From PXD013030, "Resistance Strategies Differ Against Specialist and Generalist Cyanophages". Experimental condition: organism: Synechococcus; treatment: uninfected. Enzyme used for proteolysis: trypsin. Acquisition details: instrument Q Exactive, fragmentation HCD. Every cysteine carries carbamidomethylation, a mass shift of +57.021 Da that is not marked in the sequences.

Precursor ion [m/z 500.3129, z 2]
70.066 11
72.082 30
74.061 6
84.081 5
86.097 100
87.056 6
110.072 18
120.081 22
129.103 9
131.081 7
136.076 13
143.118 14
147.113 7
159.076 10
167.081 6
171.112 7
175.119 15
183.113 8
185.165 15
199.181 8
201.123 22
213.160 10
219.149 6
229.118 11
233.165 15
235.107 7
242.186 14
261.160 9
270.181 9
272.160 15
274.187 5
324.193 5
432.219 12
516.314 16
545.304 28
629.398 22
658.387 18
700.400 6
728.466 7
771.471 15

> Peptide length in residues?
Length: 10 residues.

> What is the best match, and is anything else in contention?
- SALVLGIAQK: confident

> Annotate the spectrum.
imm(V)	72.082
imm(K-NH3)	84.081
imm(L/I)	86.097
y1-H2O+	129.103
a2+	131.081
y1+	147.113
b2+	159.076
internal VLG	270.181
b3+	272.160
y5+	516.314
y6+	629.398
y7+	728.466
Likely co-fragmented peptide: EVLLLQER, 2+, precursor 500.29. Ions: y1+ 175.119, b2+ 229.118, y3+ 432.219, y4+ 545.304, y5+ 658.387, y6+ 771.471